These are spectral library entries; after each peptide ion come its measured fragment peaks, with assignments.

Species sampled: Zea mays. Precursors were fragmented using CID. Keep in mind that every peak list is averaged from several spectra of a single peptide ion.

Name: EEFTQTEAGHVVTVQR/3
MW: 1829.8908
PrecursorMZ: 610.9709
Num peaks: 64
178.399 12
231.093 13 a_2
290.127 11
419.743 14 y_7++
442.193 12
448.248 13 y_8++
461.202 16
469.214 11
470.244 12
470.575 13
475.915 15 y_13+++
484.270 20
503.285 58 y_4
518.213 11
539.286 19 y_10-H2O++
548.290 42 y_10++
577.629 13
579.728 11
589.807 13 y_11-H2O++
591.233 11
595.274 20
596.304 19
598.815 100 y_11++
598.961 11
602.259 14
602.350 51 y_5
606.281 15
612.954 18
615.785 12
639.235 11
645.322 21
645.836 20
653.834 40 y_12-H2O++
654.321 28 y_12-NH3++
662.850 19 y_12++
682.839 11
683.292 12
696.346 24
698.317 13
701.423 29 y_6
712.183 12
713.367 67 y_13++
716.370 18
736.319 14 b_6
770.378 19
786.901 82 y_14++
795.403 12
804.363 13
833.434 16
838.474 23 y_7
855.379 11
866.454 12
895.502 23 y_8
896.501 26 y_8 iso1
959.348 13
959.462 16
966.522 24 y_9
967.558 15
972.442 18
992.497 18
1074.368 11
1105.549 12
1196.617 18 y_11
1198.631 13
Assignment confidence: 0.99

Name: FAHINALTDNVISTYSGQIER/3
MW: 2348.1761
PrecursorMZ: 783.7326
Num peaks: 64
267.123 10
475.209 10
502.291 19
512.278 11
525.767 10
549.267 37 b_10++
549.768 42 b_10++ iso1
580.794 14
598.801 81 b_11++
602.321 100 y_5
616.308 13
616.818 12
643.818 13
646.335 16 b_12-H2O++
651.345 11
654.331 10 b_6
655.345 24 b_12++
689.349 54 y_6
690.334 14 b_13-NH3++
690.363 14 y_6 iso1
702.808 20
707.341 17
712.661 10
729.650 11
740.893 14
755.366 10
767.405 17 b_7
771.711 18
772.338 12
772.375 10
777.375 18
778.055 12 precursor-NH3+++
785.616 15
790.714 11
795.471 13
823.392 13
840.422 11
852.410 55 y_7
868.450 15 b_8
877.966 10
887.406 10
896.462 11
897.430 12
904.411 46
915.395 10
916.936 11
921.471 12
953.456 21 y_8
954.478 18
955.458 10
955.504 11
968.941 35
969.456 15
984.961 11
1004.460 13
1016.007 10
1025.983 13
1040.489 68 y_9
1043.033 10
1068.510 15
1097.530 19 b_10
1098.527 23 b_10 iso1
1196.593 24 b_11
1197.636 16
Assignment confidence: 0.99

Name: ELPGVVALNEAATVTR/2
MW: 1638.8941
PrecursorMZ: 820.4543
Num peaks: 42
243.128 8 b_2
254.145 5 internal-PGV
325.217 4
353.211 7 internal-PGVV
372.185 7
379.190 4 b_4-H2O
390.194 32
424.246 7 internal-PGVVA
450.263 4
468.272 4 a_5
476.276 4 y_4
478.259 5 b_5-H2O
496.268 8 b_5
521.236 8
547.309 5 y_5
561.269 19
577.326 4 b_6-H2O
595.336 8 b_6
618.346 6 y_6
626.791 10
648.358 3 b_7-H2O
666.370 5 b_7
699.380 100 y_14++
747.388 7 y_7
754.337 2
756.422 3
779.452 5 b_8
811.442 2 precursor-H2O++
811.936 3 precursor-NH3++
822.376 4
840.367 16
861.430 20 y_8
873.447 2
918.405 2
953.443 7
974.514 15 y_9
1045.549 28 y_10
1121.540 45
1144.616 17 y_11
1252.572 6
1300.713 3 y_13
1397.758 3 y_14
Assignment confidence: 0.99

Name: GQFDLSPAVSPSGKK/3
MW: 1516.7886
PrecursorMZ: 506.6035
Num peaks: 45
169.060 15 b_2-NH3
186.081 6
186.093 30 b_2
187.091 5
235.106 6 internal-FD-CO
263.104 11 internal-FD
376.194 13 internal-FDL
435.762 25 y_9++
463.234 5
479.275 13 y_10++
516.314 32 y_5
516.356 4
517.327 6
520.318 3
526.810 3 y_11-H2O++
535.817 14 y_11++
536.330 6
544.244 10 b_5-NH3
555.311 2
585.340 3 y_6-H2O
588.313 18
589.295 2
593.331 27 y_12++
593.841 6 y_12++ iso1
600.351 4
603.352 62 y_6
605.158 2
613.256 5
626.832 3
629.265 2
630.296 5 b_6-H2O
631.276 3 b_6-NH3
631.325 2
645.349 2
648.312 3 b_6
657.876 5 y_13-H2O++
666.864 68 y_13++
667.374 47 y_13++ iso1
702.416 32 y_7
773.458 13 y_8
799.357 5 b_8-NH3
816.387 7 b_8
853.507 3 y_9-NH3
870.519 100 y_9
957.544 16 y_10
Assignment confidence: 0.99